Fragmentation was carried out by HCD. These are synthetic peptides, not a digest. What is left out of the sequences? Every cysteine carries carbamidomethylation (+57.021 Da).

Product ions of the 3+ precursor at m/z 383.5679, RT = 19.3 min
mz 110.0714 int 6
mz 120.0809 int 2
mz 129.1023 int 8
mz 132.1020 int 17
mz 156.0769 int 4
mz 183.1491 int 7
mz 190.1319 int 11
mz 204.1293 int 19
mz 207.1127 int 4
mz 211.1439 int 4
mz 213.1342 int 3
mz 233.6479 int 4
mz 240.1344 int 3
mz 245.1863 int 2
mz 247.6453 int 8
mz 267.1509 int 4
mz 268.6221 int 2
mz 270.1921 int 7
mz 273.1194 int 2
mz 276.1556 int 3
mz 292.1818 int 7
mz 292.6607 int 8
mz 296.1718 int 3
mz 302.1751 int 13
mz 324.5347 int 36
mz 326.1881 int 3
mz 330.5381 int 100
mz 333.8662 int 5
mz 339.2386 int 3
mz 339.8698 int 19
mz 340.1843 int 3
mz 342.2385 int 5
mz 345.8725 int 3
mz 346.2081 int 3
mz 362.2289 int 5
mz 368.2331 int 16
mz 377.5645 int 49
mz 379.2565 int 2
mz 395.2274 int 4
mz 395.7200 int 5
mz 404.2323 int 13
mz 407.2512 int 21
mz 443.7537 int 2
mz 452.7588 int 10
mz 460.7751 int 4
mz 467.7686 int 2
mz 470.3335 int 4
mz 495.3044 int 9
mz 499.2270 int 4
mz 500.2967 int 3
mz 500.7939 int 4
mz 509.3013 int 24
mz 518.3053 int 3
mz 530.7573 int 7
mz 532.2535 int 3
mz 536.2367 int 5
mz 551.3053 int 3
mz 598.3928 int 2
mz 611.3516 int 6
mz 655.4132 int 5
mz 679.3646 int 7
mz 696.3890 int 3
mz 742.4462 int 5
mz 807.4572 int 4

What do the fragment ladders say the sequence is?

The precursor appears at m/z 383.5679 with charge 3+; its neutral mass is 1147.682 Da.

y series from the C-terminal end, starting value H2O + H+ (19.018):
y1 132.1020: +113.0842 = L/I
y2 245.1863: +113.0843 = L/I
y3 342.2385: +97.0522 = P
y4 470.3335: +128.0950 = K
y5 598.3928: +128.0593 = Q
y6 655.4132: +57.0204 = G
y7 742.4462: +87.0330 = S
From the final y ion to the full peptide (MH+): 406.24 = residues not identified by this step

From a start of one proton (1.007), the b ions read from the N-terminal end:
b2 270.1921: +269.1848 = tentatively L/I + R, order unknown
b3 407.2512: +137.0591 = H
b5 551.3053: +144.0541 = tentatively G + S, order unknown
b6 679.3646: +128.0593 = Q
b7 807.4572: +128.0926 = K
Last b -> MH+ - H2O (whole peptide): 323.22 = residues not identified by this step

Partial sequence: <gap 269.1848>HSGQKPLL. Any L could be I.

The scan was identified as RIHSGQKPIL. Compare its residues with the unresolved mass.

269.1848: RI, 269.185 by calculation
Total: 1147.683 Da calculated, 1147.682 Da from the precursor.

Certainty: 0.99
Identified fragments:
ion	m/z
H immonium	110.0714
y1	132.1020
int PI-28	183.1491
b3^2	204.1293
int PI	211.1439
y2	245.1863
b4^2	247.6453
b5-18^2	267.1509
b2	270.1921
int SGQ	273.1194
b5^2	276.1556
int KPI	339.2386
b6^2	340.1843
y3	342.2385
p-18^3	377.5645
a3	379.2565
b7-18^2	395.2274
b7-17^2	395.7200
b7^2	404.2323
b3	407.2512
b8-18^2	443.7537
b8^2	452.7588
y4	470.3335
b9-18^2	500.2967
b9^2	509.3013
b5	551.3053
y5	598.3928
y6	655.4132
b6	679.3646
y7	742.4462
b7	807.4572